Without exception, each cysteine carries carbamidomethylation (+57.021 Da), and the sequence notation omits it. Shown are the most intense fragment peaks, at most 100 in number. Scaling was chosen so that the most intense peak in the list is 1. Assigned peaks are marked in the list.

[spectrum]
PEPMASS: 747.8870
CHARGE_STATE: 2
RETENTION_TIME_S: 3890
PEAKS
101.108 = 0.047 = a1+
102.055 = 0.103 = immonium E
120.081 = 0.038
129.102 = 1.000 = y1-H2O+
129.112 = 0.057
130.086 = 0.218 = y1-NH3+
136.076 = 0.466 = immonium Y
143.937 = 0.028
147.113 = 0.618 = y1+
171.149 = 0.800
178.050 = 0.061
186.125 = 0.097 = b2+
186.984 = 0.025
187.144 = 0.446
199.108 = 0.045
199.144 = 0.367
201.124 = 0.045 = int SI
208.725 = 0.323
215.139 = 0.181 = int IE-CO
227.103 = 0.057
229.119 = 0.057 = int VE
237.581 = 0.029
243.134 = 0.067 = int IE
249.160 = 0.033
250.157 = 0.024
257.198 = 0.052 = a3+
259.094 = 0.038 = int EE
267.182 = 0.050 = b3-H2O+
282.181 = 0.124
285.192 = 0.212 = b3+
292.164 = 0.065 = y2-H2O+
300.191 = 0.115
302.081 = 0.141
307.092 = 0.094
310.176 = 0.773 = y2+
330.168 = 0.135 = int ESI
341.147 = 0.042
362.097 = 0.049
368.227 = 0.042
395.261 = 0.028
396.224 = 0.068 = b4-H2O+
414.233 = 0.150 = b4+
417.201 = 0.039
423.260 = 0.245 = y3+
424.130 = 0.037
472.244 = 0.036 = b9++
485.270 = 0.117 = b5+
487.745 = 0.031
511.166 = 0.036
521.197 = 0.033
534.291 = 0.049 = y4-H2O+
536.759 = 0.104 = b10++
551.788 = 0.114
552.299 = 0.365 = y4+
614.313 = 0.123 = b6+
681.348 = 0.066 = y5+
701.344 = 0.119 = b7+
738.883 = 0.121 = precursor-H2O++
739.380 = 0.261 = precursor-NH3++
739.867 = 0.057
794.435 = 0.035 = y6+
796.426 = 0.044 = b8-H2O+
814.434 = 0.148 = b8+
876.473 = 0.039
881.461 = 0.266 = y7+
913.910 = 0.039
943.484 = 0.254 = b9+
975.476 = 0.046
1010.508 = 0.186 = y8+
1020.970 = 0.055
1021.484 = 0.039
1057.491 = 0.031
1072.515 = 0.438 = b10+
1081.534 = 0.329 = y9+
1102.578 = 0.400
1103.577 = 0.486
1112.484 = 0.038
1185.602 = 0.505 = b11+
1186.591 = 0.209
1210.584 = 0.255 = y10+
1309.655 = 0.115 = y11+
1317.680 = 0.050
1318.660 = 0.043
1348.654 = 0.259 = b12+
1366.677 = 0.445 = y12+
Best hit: KGVEAESIEELYK (very high, 99%)
Modified residues: none
Precursor error: -1.3 ppm
Explained intensity: 66%
Bond coverage: 12 of 12
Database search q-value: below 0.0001
Order not fixed by the main ion series: none

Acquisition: Derived from Arabidopsis thaliana. Recorded for this sample: strain: Columbia-0; genotype: wild type. Proteins were digested with trypsin. Instrument = Q Exactive HF; fragmentation = HCD.